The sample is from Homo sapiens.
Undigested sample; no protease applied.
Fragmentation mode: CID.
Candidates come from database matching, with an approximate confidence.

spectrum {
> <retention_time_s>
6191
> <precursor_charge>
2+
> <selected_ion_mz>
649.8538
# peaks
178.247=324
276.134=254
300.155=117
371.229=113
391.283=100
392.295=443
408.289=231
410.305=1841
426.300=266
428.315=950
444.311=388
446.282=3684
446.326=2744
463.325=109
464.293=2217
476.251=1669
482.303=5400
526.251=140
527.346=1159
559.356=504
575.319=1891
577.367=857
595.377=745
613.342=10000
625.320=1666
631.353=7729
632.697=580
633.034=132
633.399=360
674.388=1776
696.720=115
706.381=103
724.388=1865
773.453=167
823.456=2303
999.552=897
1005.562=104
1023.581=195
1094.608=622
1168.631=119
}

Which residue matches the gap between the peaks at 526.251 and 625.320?
The spacing of 99.069 matches valine (V), whose residue mass is 99.068.

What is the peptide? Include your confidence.
ADIPEVVVSLAW - almost certain

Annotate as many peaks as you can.
276.134 -> y2, 300.155 -> b3, 371.229 -> VSLA internal, 476.251 -> y4, 526.251 -> b5, 575.319 -> y5, 625.320 -> b6, 674.388 -> y6, 706.381 -> b7-H2O, 724.388 -> b7, 773.453 -> y7, 823.456 -> b8, 999.552 -> y9, 1005.562 -> b10-H2O, 1023.581 -> b10, 1094.608 -> b11

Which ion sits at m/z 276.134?
The signal at m/z 276.134 is annotated y2: the last 2 residues (AW), charge 1+.

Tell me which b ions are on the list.
b3, b5, b6, b7, b8, b10 and b11.

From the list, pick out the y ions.
y2, y4, y5, y6, y7 and y9.